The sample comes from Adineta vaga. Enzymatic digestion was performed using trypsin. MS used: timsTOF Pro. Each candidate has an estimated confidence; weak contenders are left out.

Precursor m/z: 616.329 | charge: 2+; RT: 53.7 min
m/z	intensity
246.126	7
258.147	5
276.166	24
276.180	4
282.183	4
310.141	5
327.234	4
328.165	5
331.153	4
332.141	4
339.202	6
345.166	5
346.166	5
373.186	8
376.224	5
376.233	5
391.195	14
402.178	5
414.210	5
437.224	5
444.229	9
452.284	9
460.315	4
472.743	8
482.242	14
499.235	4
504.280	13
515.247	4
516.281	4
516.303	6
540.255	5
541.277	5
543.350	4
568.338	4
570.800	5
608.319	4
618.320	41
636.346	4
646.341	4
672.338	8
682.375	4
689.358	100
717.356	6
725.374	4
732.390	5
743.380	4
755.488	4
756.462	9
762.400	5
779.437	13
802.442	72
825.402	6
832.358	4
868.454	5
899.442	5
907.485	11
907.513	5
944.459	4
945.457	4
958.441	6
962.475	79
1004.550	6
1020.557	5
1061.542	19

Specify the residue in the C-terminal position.
Arginine, written R.

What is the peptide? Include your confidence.
* GLVC(cam)LANLDTR, probability 99%

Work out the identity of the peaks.
276.166 y2; 373.186 y3-H2O; 391.195 y3; 444.229 VC(cam)LA internal; 504.280 y4; 618.320 y5; 672.338 y6-NH3; 689.358 y6; 802.442 y7; 944.459 y8-H2O; 945.457 y8-NH3; 962.475 y8; 1061.542 y9